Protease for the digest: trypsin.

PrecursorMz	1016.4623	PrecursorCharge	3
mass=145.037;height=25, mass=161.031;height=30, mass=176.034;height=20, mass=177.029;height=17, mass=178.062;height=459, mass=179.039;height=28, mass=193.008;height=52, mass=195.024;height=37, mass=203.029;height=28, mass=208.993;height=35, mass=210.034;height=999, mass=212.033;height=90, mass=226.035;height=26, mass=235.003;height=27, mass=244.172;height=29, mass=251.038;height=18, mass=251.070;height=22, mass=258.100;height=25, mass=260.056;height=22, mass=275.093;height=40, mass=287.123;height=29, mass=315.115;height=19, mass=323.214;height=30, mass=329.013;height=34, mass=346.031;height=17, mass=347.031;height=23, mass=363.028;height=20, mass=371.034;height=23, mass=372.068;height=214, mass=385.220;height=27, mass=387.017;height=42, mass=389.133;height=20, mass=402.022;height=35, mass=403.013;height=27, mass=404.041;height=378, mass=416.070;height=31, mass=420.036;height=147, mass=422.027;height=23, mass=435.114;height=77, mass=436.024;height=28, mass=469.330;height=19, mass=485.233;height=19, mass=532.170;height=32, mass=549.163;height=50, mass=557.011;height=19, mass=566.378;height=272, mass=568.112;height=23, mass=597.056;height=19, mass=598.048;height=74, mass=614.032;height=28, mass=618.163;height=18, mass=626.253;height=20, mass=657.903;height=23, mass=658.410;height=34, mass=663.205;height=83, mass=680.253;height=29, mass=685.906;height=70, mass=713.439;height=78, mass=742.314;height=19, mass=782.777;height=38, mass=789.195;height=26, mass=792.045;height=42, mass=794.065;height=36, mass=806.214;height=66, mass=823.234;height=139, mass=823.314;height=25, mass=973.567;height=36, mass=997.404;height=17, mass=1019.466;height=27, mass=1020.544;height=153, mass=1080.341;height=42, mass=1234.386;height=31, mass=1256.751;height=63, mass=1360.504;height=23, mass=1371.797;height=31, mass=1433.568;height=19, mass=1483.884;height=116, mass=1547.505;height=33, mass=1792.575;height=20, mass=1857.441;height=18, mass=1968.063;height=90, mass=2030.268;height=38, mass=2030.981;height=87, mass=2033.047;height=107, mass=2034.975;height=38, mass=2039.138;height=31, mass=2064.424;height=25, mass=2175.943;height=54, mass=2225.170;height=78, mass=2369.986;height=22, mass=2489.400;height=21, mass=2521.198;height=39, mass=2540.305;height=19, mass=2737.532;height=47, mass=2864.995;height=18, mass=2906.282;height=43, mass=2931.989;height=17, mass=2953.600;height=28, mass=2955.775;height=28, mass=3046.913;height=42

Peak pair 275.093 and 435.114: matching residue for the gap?
The distance between the peaks is 160.021, which fits the residue mass of cysteine (C) with carbamidomethylation, 160.031.

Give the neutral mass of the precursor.
A neutral mass of 3046.365 Da follows from (m/z − 1.00728) × 3.

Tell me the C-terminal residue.
Lysine, i.e. K.

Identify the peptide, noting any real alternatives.
C[Carbamidomethyl]NC[Carbamidomethyl]NNC[Carbamidomethyl]PC[Carbamidomethyl]PGC[Carbamidomethyl]GLLGGPSVFIFPPKPK (confidence 90%)

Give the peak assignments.
244.172 = y2, 275.093 = b2, 315.115 = int. C[Carbamidomethyl]PG, 323.214 = int. PPK, 389.133 = int. NC[Carbamidomethyl]N, 435.114 = b3, 469.330 = y4, 532.170 = int. NC[Carbamidomethyl]PC[Carbamidomethyl], 549.163 = b4, 566.378 = y5, 663.205 = b5, 685.906 = y13++, 713.439 = y6, 806.214 = b6-NH3, 823.234 = b6, 973.567 = y8, 1080.341 = b8, 1234.386 = b10, 1256.751 = y11, 1483.884 = y14, 1547.505 = b13-NH3, 1968.063 = y19, 2225.170 = y21

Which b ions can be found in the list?
b2, b3, b4, b5, b6, b8 and b10.

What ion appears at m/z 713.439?
That's y6 at m/z 713.439, in other words the last 6 residues (FPPKPK), charge 1+.

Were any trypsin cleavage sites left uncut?
The peptide contains none.